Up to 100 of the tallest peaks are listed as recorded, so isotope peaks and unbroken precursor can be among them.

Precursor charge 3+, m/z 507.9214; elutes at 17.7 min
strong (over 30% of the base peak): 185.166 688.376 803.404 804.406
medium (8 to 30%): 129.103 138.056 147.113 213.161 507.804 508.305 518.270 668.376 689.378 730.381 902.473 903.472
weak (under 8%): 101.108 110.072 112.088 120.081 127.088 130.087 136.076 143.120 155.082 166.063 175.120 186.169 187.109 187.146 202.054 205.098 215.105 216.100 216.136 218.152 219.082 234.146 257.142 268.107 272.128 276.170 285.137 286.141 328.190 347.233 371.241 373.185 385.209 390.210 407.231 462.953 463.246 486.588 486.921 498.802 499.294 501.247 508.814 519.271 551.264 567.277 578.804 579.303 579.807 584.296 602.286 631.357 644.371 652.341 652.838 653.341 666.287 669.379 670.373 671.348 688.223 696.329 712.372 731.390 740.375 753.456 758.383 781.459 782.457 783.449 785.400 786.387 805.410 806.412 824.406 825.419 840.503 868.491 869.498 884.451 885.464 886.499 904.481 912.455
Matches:
  AM(+15.99)FGFKKEEGYAK	0.90
Molecular formula: C70H104N16O20S
Monoisotopic mass: 1520.7334 Da
Precursor mass error: +5.9 ppm
Cleavages seen: 7 of 12
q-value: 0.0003
Protein match: ADP,ATP carrier protein 2 (PET9, P18239)
Location: 113-125
Species: Saccharomyces cerevisiae
Precursor neutral mass: 1520.742 Da
Stretches of unproven order: A1-M2, G4-K6, E9-Y11
Fragment matches: {"147.113": "y1", "218.152": "y2", "567.277": "y5", "696.329": "y6", "824.406": "y7", "578.804": "y10^2", "652.341": "y11^2", "219.082": "b2", "129.103": "y1-H2O", "130.087": "y1-NH3", "155.082": "b2-CH4SO", "486.588": "precursor-CH4SO^3", "101.108": "imm. K", "120.081": "imm. F", "136.076": "imm. Y", "486.921": "precursor-CH4SO^3 isotope", "579.303": "y10^2 isotope", "579.807": "y10^2 2nd isotope", "652.838": "y11^2 isotope", "653.341": "y11^2 2nd isotope"}

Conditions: Organism(s): Saccharomyces cerevisiae. Sample conditions: material: mitochondria; genotype: fmp40 deletion; method: Orbitrap Exploris 480, DDA positive mode. Digested with trypsin. Fragmentation technique: HCD.